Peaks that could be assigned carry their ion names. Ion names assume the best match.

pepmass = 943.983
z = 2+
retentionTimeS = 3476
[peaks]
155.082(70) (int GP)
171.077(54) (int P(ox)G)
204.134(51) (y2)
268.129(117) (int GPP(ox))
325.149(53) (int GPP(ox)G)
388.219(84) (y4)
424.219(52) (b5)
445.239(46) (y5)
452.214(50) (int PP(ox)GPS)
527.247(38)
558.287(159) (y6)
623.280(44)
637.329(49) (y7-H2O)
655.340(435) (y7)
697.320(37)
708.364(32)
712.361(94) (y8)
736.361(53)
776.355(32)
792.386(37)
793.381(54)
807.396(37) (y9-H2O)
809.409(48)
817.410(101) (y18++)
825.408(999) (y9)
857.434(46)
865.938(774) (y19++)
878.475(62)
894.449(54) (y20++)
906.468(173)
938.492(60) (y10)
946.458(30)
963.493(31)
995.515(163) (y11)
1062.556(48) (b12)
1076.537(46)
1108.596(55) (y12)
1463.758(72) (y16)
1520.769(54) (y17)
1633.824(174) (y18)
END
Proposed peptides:
* VGPP(ox)GPSGNIGLP(ox)GPP(ox)GPSGK | highly likely, 90%
Modified residues: oxidation on P4, oxidation on P13 and oxidation on P16; Molecular formula: C82H131N23O28; Share of listed intensity explained: 84%; Cleavages seen: 15 of 20; Neutral mass: 1885.951 Da; Residues the ladder does not order: P6-N9, P18-S19, G20-K21

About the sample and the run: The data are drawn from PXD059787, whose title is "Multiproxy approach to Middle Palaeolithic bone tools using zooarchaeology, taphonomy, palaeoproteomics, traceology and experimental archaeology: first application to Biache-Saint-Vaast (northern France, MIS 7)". The enzyme used for digestion was trypsin. The technique used to fragment the peptides was HCD.